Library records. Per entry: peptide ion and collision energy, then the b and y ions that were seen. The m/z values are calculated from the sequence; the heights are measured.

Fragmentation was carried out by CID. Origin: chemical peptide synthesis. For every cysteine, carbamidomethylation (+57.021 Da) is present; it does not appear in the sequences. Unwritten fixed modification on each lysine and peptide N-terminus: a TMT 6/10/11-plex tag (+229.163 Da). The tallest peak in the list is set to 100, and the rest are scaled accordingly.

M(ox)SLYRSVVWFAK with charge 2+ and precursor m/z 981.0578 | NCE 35
376.276	71	y1
377.206	12	b1
447.313	57	y2
464.238	5	b2
489.802	5	y6²⁺
492.263	21	b6²⁺
533.318	19	y7²⁺
577.322	19	b3
591.331	5	b8²⁺
594.381	64	y3
611.369	2	y8²⁺
684.371	10	b9²⁺
692.901	14	y9²⁺
740.385	12	b4
749.443	14	y10²⁺
757.905	10	b10²⁺
780.461	100	y4
793.424	45	b11²⁺
879.529	38	y5
896.486	26	b5
1065.629	33	y7
1082.587	17	b7
1181.655	50	b8
1221.731	12	y8
1367.734	31	b9
1384.794	10	y9
1497.878	7	y10
1514.803	33	b10
1584.910	10	y11
1585.840	50	b11

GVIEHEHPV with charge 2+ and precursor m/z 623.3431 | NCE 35
215.139	6	y2
352.198	4	y3
383.226	2	b5²⁺
386.260	4	b2
447.748	13	b6²⁺
481.241	1	y4
499.344	2	b3
516.277	100	b7²⁺
564.804	7	b8²⁺
628.387	5	b4
765.446	7	b5
894.488	23	b6
1031.547	16	b7

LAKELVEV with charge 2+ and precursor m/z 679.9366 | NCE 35
343.254	5	b1
414.291	4	b2
450.800	26	b4²⁺
473.295	3	y6²⁺
507.342	51	b5²⁺
508.813	8	y7²⁺
556.876	78	b6²⁺
621.397	100	b7²⁺
771.549	1	b3
900.592	2	b4
945.582	4	y6
1013.676	3	b5
1016.619	9	y7
1112.744	3	b6

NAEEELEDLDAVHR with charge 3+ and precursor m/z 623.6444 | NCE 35
241.645	7	y4²⁺
299.159	3	y5²⁺
312.178	18	y2
344.213	5	b1
355.701	10	y6²⁺
411.246	18	y3
413.214	10	y7²⁺
415.250	8	b2
477.736	9	y8²⁺
482.283	33	y4
534.278	8	y9²⁺
544.293	25	b3
597.310	65	y5
598.799	22	y10²⁺
663.320	2	y11²⁺
673.335	29	b4
710.394	23	y6
763.360	1	y13²⁺
802.378	100	b5
825.421	51	y7
847.907	30	b13²⁺
915.462	32	b6
954.464	30	y8
1044.505	13	b7
1067.548	4	y9
1159.532	22	b8
1272.616	1	b9
1387.643	3	b10
1557.748	2	b12

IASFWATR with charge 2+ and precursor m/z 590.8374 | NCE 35
175.119	12	y1
276.167	2	y2
343.254	40	b1
347.204	5	y3
414.291	21	b2
501.323	13	b3
533.283	11	y4
648.392	39	b4
680.352	10	y5
767.383	27	y6
834.471	37	b5
838.421	100	y7
905.508	53	b6
1006.556	34	b7

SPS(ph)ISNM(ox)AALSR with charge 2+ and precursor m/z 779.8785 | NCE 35
262.151	4	y2
317.202	100	b1
332.676	1	y6²⁺
375.235	11	y3
414.255	24	b2
433.213	5	y8²⁺
446.272	10	y4
489.755	7	y9²⁺
517.309	17	y5
573.255	8	y10²⁺
581.253	12	b3
621.781	6	y11²⁺
664.345	18	y6
694.337	16	b4
865.420	78	y8
895.412	8	b6
978.504	99	y9
1042.448	10	b7
1113.485	9	b8
1145.502	62	y10
1184.522	19	b9
1242.555	69	y11
1297.606	10	b10
1384.638	10	b11

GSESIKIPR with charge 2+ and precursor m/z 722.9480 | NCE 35
272.172	14	y2
287.192	6	b1
371.760	2	y4²⁺
374.224	10	b2
385.256	10	y3
428.303	4	y5²⁺
471.819	31	y6²⁺
503.266	40	b3
530.824	55	b6²⁺
536.340	9	y7²⁺
579.856	8	y8²⁺
587.366	100	b7²⁺
590.298	21	b4
635.892	34	b8²⁺
703.382	41	b5
742.514	22	y4
855.598	10	y5
942.630	54	y6
1060.640	24	b6
1071.672	11	y7
1158.704	11	y8
1173.724	34	b7
1270.777	15	b8

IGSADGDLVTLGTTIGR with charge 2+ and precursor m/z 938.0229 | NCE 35
343.254	12	b1
345.224	1	y3
400.276	6	b2
446.272	3	y4
459.274	4	y9²⁺
487.308	10	b3
515.816	1	y10²⁺
547.320	2	y5
558.345	8	b4
601.841	3	y12²⁺
604.341	13	y6
673.372	100	b5
717.425	8	y7
730.393	3	b6
818.473	23	y8
845.420	83	b7
917.541	10	y9
958.504	16	b8
1030.625	81	y10
1057.573	26	b9
1145.652	3	y11
1158.620	10	b10
1202.674	100	y12
1271.704	8	b11
1317.701	13	y13
1328.726	4	b12
1388.738	9	y14
1429.774	3	b13
1475.770	7	y15
1530.821	2	b14
1532.792	35	y16
1643.905	1	b15
1700.927	6	b16

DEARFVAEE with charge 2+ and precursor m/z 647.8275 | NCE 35
277.103	1	y2
345.197	23	b1
348.140	2	y3
351.193	17	b4²⁺
411.211	4	y7²⁺
424.727	7	b5²⁺
447.209	4	y4
474.240	47	b2
475.733	10	y8²⁺
509.780	18	b7²⁺
545.277	7	b3
574.301	100	b8²⁺
594.277	2	y5
701.378	5	b4
750.378	3	y6
821.415	39	y7
848.446	2	b5
947.515	3	b6
950.458	20	y8
1018.552	3	b7
1147.594	1	b8

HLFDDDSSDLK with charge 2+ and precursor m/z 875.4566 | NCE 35
367.229	23	b1
376.276	18	y1
480.313	25	b2
489.360	100	y2
562.269	1	y8²⁺
604.387	6	y3
627.382	15	b3
631.280	1	b9²⁺
691.419	6	y4
692.346	2	y10²⁺
742.409	80	b4
778.451	72	y5
857.435	51	b5
893.478	40	y6
972.462	60	b6
1008.505	60	y7
1059.495	4	b7
1123.532	24	y8
1146.526	2	b8
1261.553	81	b9
1270.600	34	y9
1374.637	13	b10
1383.684	27	y10